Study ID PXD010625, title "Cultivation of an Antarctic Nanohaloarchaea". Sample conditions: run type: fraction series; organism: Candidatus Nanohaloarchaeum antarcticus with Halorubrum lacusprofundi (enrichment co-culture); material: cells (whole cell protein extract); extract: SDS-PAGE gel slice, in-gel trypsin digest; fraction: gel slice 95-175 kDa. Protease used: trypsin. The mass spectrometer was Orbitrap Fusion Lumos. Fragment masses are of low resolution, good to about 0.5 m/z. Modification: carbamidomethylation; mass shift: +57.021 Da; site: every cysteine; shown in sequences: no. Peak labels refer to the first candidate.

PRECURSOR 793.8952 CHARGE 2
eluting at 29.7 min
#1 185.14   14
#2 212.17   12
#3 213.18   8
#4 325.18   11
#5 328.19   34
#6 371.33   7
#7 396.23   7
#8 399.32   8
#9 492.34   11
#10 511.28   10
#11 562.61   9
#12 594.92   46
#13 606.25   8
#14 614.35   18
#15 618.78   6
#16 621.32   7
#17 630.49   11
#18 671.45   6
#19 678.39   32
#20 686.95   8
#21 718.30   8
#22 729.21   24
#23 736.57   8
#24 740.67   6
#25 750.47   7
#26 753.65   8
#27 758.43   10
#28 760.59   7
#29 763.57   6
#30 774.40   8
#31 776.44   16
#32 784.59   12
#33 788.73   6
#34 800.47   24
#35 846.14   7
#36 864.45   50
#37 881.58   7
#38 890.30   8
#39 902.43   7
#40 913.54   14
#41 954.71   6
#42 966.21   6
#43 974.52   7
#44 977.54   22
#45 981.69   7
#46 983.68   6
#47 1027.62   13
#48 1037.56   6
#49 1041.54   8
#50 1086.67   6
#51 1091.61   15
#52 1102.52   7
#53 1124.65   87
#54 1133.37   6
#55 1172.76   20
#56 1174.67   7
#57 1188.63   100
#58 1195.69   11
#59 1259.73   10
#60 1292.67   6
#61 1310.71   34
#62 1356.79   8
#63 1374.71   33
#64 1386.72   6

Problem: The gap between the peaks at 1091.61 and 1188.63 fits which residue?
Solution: gap=97.02; residue=proline (P); residue mass=97.05

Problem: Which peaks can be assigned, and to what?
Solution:
- 185.14: a2
- 213.18: b2
- 328.19: b3
- 371.33: a4
- 399.32: b4
- 492.34: y4
- 594.92: y11++
- 621.32: y5
- 630.49: y12++
- 678.39: y6
- 776.44: b8-H2O or y7-NH3
- 864.45: y8
- 881.58: a9
- 977.54: y9
- 1091.61: y10
- 1188.63: y11
- 1259.73: y12
- 1356.79: y13-H2O
- 1374.71: y13

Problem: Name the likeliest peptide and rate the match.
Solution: LVDAPNLADGEAVM(+15.99)R, 99%

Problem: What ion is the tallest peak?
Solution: mz=1188.63; ion=y11; description=the last 11 residues (PNLADGEAVMR), charge 1+

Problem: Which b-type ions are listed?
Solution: b2, b3 and b4.

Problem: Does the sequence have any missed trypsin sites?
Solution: None.